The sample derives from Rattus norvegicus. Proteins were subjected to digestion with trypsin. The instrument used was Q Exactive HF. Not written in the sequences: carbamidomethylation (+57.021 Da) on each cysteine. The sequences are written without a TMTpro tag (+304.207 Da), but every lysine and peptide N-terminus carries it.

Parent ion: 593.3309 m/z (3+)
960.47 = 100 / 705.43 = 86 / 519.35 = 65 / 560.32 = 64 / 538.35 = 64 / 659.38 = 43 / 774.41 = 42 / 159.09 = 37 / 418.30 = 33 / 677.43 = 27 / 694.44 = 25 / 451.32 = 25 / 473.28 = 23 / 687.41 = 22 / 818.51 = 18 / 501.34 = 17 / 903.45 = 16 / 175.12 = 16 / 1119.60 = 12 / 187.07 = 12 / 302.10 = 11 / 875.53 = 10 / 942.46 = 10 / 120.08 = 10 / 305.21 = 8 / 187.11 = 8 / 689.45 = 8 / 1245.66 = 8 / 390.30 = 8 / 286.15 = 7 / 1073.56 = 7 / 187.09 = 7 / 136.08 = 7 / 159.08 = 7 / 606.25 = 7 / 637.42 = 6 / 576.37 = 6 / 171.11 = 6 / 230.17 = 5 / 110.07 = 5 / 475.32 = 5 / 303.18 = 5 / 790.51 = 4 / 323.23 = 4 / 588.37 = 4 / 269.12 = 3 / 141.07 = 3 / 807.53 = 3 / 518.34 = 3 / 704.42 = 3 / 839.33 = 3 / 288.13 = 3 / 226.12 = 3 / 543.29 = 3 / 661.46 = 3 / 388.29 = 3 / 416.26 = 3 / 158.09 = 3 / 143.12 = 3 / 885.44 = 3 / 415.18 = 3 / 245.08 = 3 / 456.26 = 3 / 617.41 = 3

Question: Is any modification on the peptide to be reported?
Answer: Modifications to report: none.

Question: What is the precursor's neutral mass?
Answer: From (m/z − 1.00728) × 3 we get 1776.971 Da.

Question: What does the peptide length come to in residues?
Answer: 13 amino acid residues.

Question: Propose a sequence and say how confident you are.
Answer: ITWIGEDVSGLQR
Confidence in the match: near certain
Other possibilities: none close

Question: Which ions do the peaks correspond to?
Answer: y(1) (175.12), y(2) (303.18), y(3) (416.26), y(4) (473.28), y(5) (560.32), y(6) (659.38), y(7) (774.41), y(8) (903.45), y(9) (960.47), y(10) (1073.56), b(1) (418.30), b(2) (519.35), b(3) (705.43), b(4) (818.51), b(5) (875.53), b(7) (1119.60), y(1)-NH3 (158.09), y(2)-NH3 (286.15), y(4)-NH3 (456.26), y(5)-NH3 (543.29), y(8)-H2O (885.44), y(9)-H2O (942.46), b(2)-H2O (501.34), b(3)-H2O (687.41), a(1) (390.30), a(3) (677.43), a(4) (790.51), internal-IG-CO (143.12), internal-GE-CO (159.08), internal-IG (171.11), internal-GE (187.07), internal-VS (187.11), internal-ED (245.08), internal-TW (288.13), internal-GED (302.10), internal-IGED (415.18), immonium W (159.09), cleaved tag (305.21)